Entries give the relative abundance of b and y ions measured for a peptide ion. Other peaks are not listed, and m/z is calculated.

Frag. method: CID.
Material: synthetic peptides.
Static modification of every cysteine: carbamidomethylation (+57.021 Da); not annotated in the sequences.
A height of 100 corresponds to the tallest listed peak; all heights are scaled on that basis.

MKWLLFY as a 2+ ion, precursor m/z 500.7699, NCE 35
182.081;48 y1,260.143;26 b2,329.150;74 y2,410.233;37 b6 2+,435.250;3 y6 2+,442.234;48 y3,446.222;6 b3,555.318;5 y4
559.306;61 b4,672.390;60 b5,741.397;45 y5,819.459;100 b6,869.492;25 y6

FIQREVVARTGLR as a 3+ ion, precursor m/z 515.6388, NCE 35
175.119;19 y1,261.160;6 b2,288.203;3 y2,301.690;1 y5 2+,337.685;9 b5 2+,345.224;10 y3,386.743;9 y7 2+,387.219;7 b6 2+
389.218;1 b3,436.753;100 b7 2+,446.272;28 y4,472.272;9 b8 2+,500.799;66 y9 2+,545.319;4 b4,550.322;16 b9 2+,578.849;3 y10 2+
600.846;3 b10 2+,629.357;21 b11 2+,642.878;40 y11 2+,673.410;21 y6,674.362;39 b5,685.899;46 b12 2+,699.420;1 y12 2+,773.430;19 b6
872.499;9 b7,943.536;4 b8

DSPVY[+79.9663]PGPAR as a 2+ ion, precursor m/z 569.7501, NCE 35
399.187;2 b4,468.721;100 y8 2+,497.283;43 y5,512.237;3 y9 2+,642.217;21 b5,740.313;7 y6,839.381;2 y7,936.434;2 y8

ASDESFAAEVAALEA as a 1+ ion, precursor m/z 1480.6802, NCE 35
637.246;1 b6,702.367;1 y7,708.284;2 b7,773.404;2 y8,779.321;2 b8,844.441;2 y9,908.363;7 b9,991.509;4 y10
1007.432;16 b10,1078.469;21 b11,1149.506;46 b12,1262.590;90 b13,1391.633;100 b14,1409.643;2 y14

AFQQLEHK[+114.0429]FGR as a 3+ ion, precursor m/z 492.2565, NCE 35
219.113;16 b2,232.140;2 y2,347.171;4 b3,379.209;13 y3,444.228;9 y6 2+,475.230;3 b4,500.770;10 y7 2+,548.780;2 b8 2+
564.799;39 y8 2+,588.314;3 b5,621.347;40 y4,622.315;3 b9 2+,628.828;100 y9 2+,702.363;10 y10 2+,758.406;1 y5

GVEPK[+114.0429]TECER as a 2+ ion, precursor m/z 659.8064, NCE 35
464.192;1 y3,508.229;2 b8 2+,517.240;100 y7 2+,572.751;28 b9 2+,581.761;6 y8 2+,593.235;2 y4,625.330;1 b5,694.282;4 y5
1033.473;9 y7

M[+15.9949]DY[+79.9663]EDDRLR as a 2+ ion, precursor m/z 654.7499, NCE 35
263.070;4 b2,280.169;8 y4 2+,288.203;20 y2,337.683;10 y5 2+,402.204;7 y6 2+,444.304;55 y3,506.099;12 b3,511.152;3 b7 2+
523.719;100 y7 2+,559.331;36 y4,567.694;5 b8 2+,581.232;8 y8 2+,635.142;32 b4,674.358;7 y5,750.169;11 b5,803.401;11 y6
865.196;8 b6,1021.297;1 b7,1046.430;3 y7,1161.457;1 y8